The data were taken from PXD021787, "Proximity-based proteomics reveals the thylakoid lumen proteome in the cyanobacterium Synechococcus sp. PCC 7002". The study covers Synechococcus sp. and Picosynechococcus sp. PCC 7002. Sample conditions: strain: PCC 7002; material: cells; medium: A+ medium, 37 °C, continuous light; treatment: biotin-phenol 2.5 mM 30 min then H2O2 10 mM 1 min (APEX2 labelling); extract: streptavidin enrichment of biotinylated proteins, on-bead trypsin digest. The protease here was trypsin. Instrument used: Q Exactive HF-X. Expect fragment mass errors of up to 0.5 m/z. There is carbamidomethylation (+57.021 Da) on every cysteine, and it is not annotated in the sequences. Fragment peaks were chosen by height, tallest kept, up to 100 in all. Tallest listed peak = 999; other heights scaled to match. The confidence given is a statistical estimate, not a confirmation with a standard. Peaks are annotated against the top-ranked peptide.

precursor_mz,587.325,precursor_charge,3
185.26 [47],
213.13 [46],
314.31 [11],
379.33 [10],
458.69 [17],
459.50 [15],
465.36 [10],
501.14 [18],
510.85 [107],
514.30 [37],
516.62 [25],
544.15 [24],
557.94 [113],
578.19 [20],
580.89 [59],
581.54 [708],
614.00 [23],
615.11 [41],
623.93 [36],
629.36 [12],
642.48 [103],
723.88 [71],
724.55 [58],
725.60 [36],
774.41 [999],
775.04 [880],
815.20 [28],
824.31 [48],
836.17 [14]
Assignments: a2 185.26, b2 213.13, y14-H2O^3 510.85, y4 514.30, precursor-H2O^3 581.54, y11^2 614.00, b12^2 623.93, y12^2 642.48, y13^2 723.88, y14^2 774.41, y15^2 824.31
First choice: LVTYGILAGDKDPIER
Reliability: secure
PTMs: none | Chemical formula: C79H130N20O25 | Calculated mass: 1758.9516 Da | Observed mass: 1758.953 Da